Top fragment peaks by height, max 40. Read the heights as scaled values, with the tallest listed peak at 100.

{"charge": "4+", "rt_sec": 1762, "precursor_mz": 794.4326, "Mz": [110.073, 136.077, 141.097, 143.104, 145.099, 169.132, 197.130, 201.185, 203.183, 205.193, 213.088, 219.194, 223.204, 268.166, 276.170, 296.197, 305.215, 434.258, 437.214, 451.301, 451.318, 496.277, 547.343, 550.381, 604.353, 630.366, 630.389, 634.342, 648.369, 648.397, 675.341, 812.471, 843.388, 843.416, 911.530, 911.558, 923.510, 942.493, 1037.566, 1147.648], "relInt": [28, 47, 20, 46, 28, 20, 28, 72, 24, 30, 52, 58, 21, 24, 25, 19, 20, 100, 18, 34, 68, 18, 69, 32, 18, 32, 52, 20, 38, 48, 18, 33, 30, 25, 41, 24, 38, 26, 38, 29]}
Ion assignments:
mz,ion
451.318,y1
550.381,y2
434.258,b1
547.343,b2
648.397,b3
923.510,b5
1037.566,b6
630.366,b3-H2O
305.215,tag ion
Sequence: (+304.21)-ELTFQNPDLSEVK(+304.21)EEEQVK(+304.21)
Confidence: fairly confident
Alternatives: none
Calculated monoisotopic mass: 3173.7224 Da | Precursor error: -6.6 ppm | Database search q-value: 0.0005 | Taxon: Felis catus | Residues the ladder does not order: F4-Q5, P7-Q17

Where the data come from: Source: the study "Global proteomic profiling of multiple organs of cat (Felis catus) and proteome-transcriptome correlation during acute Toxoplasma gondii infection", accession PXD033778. Taxon: Felis catus. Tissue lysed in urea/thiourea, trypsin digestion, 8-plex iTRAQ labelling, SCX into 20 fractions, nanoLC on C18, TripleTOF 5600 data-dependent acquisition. Enzyme used for proteolysis: trypsin. The measurements were made on TripleTOF 5600.